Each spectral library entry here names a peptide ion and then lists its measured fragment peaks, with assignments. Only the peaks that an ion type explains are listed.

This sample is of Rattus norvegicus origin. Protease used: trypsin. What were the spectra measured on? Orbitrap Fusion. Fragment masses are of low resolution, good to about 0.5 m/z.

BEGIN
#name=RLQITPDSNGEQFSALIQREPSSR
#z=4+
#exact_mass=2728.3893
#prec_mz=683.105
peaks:
129.2;42 <a1+>
175.1;55 <y1+>
270.1;31 <b2+>
398.3;49 <b3+>
446.2;53 <y4+>
483.3;26 <a4+>
487.1;25 <y8++>
511.3;42 <b4+>
543.5;30 <y9++>
612.4;100 <b5+>
613.4;38 <b5+ 13C>
674.6;28 <y18+++>
696.4;60 <y12++>
824.6;82 <y14++>
853.3;58 <y15++>
953.5;33 <y17++>
1059.7;30 <y19++>
END
Estimated probability: 99%

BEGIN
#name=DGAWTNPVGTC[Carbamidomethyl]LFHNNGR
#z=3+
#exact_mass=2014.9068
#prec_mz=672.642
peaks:
120.2;19 <immonium F>
159.1;100 <immonium W>
173.1;22 <b2+>
175.1;15 <y1+>
226.1;20 <b3-H2O+>
244.2;37 <b3+>
299.2;13 <y5++>
346.3;25 <y3+>
460.3;35 <y4+>
588.2;22 <y10++>
597.4;20 <y5+>
686.5;36 <y12++>
744.3;22 <y6+>
1017.5;26 <y8+>
1175.6;35 <y10+>
1176.5;25 <y10+ 13C>
1274.7;13 <y11+>
END
Estimated probability: 99%

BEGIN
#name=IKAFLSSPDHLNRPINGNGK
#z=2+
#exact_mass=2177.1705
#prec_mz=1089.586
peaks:
129.2;68 <y1-H2O+>
204.2;11 <y2+>
242.2;27 <b2+>
295.2;13 <b3-H2O+>
313.2;32 <b3+>
375.2;69 <y4+>
376.1;15 <y4+ 13C>
432.4;17 <a4+>
460.2;27 <b4+>
489.3;28 <y5+>
699.4;30 <y7+>
700.4;17 <y7+ 13C>
716.3;12 <y13++>
803.5;11 <y15++>
952.5;18 <y9-NH3+>
959.7;12 <b9+>
969.6;71 <y9+>
970.6;11 <y9+ 13C>
1033.3;27 <y19++>
1082.5;38 <y10+>
1083.7;13 <y10+ 13C>
1202.7;18 <y11-NH3+>
1203.7;12 <y11-NH3+ 13C>
1219.7;100 <y11+>
1220.8;66 <y11+ 13C>
1431.8;16 <y13+>
1432.9;13 <y13+ 13C>
END
Estimated probability: 90%

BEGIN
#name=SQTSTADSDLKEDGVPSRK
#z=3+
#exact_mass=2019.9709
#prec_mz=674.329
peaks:
129.1;72 <y1-H2O+>
199.1;20 <b2-NH3+>
216.2;100 <b2+>
300.1;19 <b3-NH3+>
317.2;30 <b3+>
487.3;88 <y4+>
488.3;35 <y4+ 13C>
565.0;27 <y10++>
586.5;15 <y5+>
622.3;14 <y11++>
643.5;95 <y6+>
644.4;21 <y6+ 13C>
666.1;26 <y12++>
723.5;17 <y13++>
758.4;34 <y7+>
809.7;28 <y15++>
852.9;24 <y16++>
887.5;78 <y8+>
888.4;42 <y8+ 13C>
903.7;46 <y17++>
1015.6;54 <y9+>
1016.7;12 <y9+ 13C>
1128.8;18 <y10+>
1330.8;12 <y12+>
END
Estimated probability: 99%

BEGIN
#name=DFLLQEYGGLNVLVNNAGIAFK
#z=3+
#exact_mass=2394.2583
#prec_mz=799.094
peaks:
130.1;20 <y1-NH3+>
136.1;29 <immonium Y>
147.1;17 <y1+>
183.1;19 <y3++>
235.2;90 <a2+>
263.1;100 <b2+>
294.2;23 <y2+>
365.3;43 <y3+>
366.2;12 <y3+ 13C>
376.2;53 <b3+>
377.3;15 <b3+ 13C>
478.3;21 <y4+>
489.3;15 <b4+>
535.3;47 <y5+>
606.3;19 <y6+>
666.4;16 <b12-H2O++>
720.4;14 <y7+>
746.3;22 <b6+>
834.6;39 <y8+>
933.6;46 <y9+>
934.7;12 <y9+ 13C>
1023.5;15 <b9+>
1046.7;28 <y10+>
END
Estimated probability: 99%

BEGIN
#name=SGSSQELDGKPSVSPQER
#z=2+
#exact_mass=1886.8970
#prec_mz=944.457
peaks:
175.2;14 <y1+>
301.1;7 <b4-H2O+>
430.2;5 <b5-NH3+>
512.2;9 <y4-NH3+>
529.4;11 <y4+>
530.4;4 <y4+ 13C>
576.3;4 <b6+>
616.3;21 <y5+>
671.3;4 <b7-H2O+>
802.5;5 <y7+>
882.5;7 <y8-NH3+>
899.5;100 <y8+>
900.5;30 <y8+ 13C>
1027.5;6 <y9+>
1084.6;32 <y10+>
1085.7;20 <y10+ 13C>
1199.7;23 <y11+>
1200.7;13 <y11+ 13C>
1312.8;18 <y12+>
END
Estimated probability: 99%